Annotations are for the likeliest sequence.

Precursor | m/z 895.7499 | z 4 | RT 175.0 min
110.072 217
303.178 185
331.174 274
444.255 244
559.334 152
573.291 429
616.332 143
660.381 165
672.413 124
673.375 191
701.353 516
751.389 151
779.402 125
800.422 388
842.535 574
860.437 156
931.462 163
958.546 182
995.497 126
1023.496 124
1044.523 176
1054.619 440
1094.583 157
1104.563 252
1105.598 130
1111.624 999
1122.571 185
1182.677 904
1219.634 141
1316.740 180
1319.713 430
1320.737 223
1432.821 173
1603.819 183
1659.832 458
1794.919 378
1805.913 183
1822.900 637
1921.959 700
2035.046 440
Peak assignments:
| m/z | ion |
|---|---|
| 842.535 | y8 |
| 1054.619 | y10 |
| 1111.624 | y11 |
| 1182.677 | y12 |
| 1319.713 | y13 |
| 660.381 | y13(2+) |
| 1432.821 | y14 |
| 331.174 | b2 |
| 444.255 | b3 |
| 573.291 | b4 |
| 701.353 | b5 |
| 800.422 | b6 |
| 931.462 | b7 |
| 1316.740 | b9 |
| 1659.832 | b13 |
| 1822.900 | b14 |
| 1921.959 | b15 |
| 2035.046 | b16 |
| 1805.913 | b14-17 |
| 303.178 | a2 |
| 1794.919 | a14 |
| 110.072 | imm(H) |
Candidate: [iTRAQ4plex]-GELEQVMIK[iTRAQ4plex]GDNGYVLLIHAGPDAVLTVIAR, 99%
Modified residues: an iTRAQ 4-plex tag on the N-terminus and an iTRAQ 4-plex tag on K9
Explained intensity: 76%
Cleavages seen: 17 of 30
Observed mass: 3578.970 Da
Order taken from the database: G1-E2, I8-K9, G10-G13, P22-D23, A24-R31

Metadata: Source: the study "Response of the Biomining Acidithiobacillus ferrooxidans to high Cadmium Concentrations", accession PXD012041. Sample: Acidithiobacillus ferrooxidans ATCC 53993. The digest was prepared with trypsin. MS instrument: TripleTOF 5600.